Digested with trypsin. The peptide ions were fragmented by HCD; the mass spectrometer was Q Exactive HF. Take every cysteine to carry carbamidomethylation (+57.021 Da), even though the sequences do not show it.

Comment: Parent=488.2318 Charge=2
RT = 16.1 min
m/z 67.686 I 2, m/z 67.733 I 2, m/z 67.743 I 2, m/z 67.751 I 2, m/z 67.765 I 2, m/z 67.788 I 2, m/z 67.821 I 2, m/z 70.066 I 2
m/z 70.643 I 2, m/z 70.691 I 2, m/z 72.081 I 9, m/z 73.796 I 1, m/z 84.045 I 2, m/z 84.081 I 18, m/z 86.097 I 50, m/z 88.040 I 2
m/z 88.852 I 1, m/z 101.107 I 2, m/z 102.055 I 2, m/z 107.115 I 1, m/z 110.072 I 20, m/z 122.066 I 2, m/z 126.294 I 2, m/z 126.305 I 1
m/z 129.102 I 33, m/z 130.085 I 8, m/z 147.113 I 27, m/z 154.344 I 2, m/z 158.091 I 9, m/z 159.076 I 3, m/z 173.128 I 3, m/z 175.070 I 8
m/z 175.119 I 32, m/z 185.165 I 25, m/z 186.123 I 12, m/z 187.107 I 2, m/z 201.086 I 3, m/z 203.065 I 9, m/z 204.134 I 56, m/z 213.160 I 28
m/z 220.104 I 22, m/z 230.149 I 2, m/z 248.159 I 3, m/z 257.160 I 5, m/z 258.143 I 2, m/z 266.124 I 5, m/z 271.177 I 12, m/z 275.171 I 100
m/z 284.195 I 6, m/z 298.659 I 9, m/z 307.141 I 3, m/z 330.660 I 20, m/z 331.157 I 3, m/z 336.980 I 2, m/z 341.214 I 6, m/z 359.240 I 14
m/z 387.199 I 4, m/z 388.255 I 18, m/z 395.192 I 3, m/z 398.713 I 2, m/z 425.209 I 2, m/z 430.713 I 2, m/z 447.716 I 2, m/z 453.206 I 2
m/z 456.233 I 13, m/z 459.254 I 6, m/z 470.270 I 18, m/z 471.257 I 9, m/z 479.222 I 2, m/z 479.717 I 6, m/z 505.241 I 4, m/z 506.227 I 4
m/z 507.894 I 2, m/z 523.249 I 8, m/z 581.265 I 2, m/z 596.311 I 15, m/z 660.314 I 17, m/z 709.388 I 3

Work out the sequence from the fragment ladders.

The precursor at m/z 488.2318, charge 2+, has a neutral mass of 974.449 Da.

y series (read from the C-terminus; start 19.018, water plus a proton):
y1 147.113: +128.095 = K
y2 248.159: +101.046 = T
y3 395.192: +147.033 = M(+15.99)
y4 523.249: +128.057 = Q
y5 660.314: +137.065 = H
Whole peptide (MH+) minus the last y ion: 315.14 = a gap of unknown composition

The b ions, taken from the N-terminus, build up from a proton (1.007):
b2 203.065: +202.058 = maybe A + M, or D + S; order not shown
b4 453.206: +250.141 = maybe H + L/I; order not shown
b5 581.265: +128.059 = Q
Remainder from the last b ion to MH+ minus water: 376.18 = a gap of unknown composition

Across the two ladders, b 203.065 to the complement of y 660.314: 113.08 = L/I

These singly charged ions give only part of the sequence: [202.058 Da]LHQM[+15.9949]TK. L = Leu or Ile.

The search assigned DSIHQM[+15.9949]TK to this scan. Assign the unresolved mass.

The gap of 202.058 is DS, calculated 202.059.
Calculated mass 974.449 Da; observed 974.449 Da.

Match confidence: almost certain
Labelled peaks:
| m/z | ion |
|---|---|
| 84.05 | Q-NH3 immonium |
| 84.08 | K-NH3 immonium |
| 86.10 | L/I immonium |
| 88.04 | a1 |
| 101.11 | K immonium |
| 110.07 | H immonium |
| 129.10 | y1-H2O |
| 130.09 | y1-NH3 |
| 147.11 | y1 |
| 175.07 | a2 |
| 203.07 | b2 |
| 230.15 | y2-H2O |
| 248.16 | y2 |
| 298.66 | y5-CH4SO 2+ |
| 330.66 | y5 2+ |
| 387.20 | y6 2+ |
| 395.19 | y3 |
| 425.21 | a4 |
| 430.71 | y7 2+ |
| 453.21 | b4 |
| 456.23 | prec-CH4SO 2+ |
| 459.25 | y4-CH4SO |
| 479.22 | prec-H2O 2+ |
| 479.72 | prec-NH3 2+ |
| 505.24 | y4-H2O |
| 506.23 | y4-NH3 |
| 523.25 | y4 |
| 581.27 | b5 |
| 596.31 | y5-CH4SO |
| 660.31 | y5 |